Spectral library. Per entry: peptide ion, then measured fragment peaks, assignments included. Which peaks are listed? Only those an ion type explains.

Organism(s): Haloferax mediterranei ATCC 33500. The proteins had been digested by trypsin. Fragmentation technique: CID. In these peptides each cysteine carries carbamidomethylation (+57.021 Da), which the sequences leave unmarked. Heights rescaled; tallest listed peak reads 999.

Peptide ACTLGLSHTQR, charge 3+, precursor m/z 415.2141
86.096 | 999 "imm. L/I"
112.086 | 227 "imm. R-17"
158.092 | 186 "y1-17"
204.079 | 533 "a2"
232.076 | 879 "b2"
272.162 | 361 "int TLG"
371.205 | 380 "y6^2"
391.530 | 672 "y10^3"
399.714 | 876 "y7^2"
409.211 | 319 "precursor-18^3"
409.537 | 269 "precursor-17^3"
447.251 | 328 "y8-18^2"
456.254 | 857 "y8^2"
506.776 | 701 "y9^2"
628.309 | 672 "y5"
798.421 | 523 "y7"
Conf.: 0.99

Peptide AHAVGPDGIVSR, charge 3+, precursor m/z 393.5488
70.064 | 742 "imm. P"
72.081 | 640 "imm. V"
86.095 | 822 "imm. L/I"
171.113 | 140 "int AV"
175.119 | 347 "y1"
181.115 | 357 "y3^2"
262.148 | 373 "y2"
324.657 | 276 "b7^2"
361.217 | 999 "y3"
379.207 | 147 "b4"
436.230 | 326 "b5"
531.326 | 339 "y5"
554.302 | 127 "y11^2"
646.354 | 139 "y6"
705.329 | 274 "b8"
Conf.: 0.99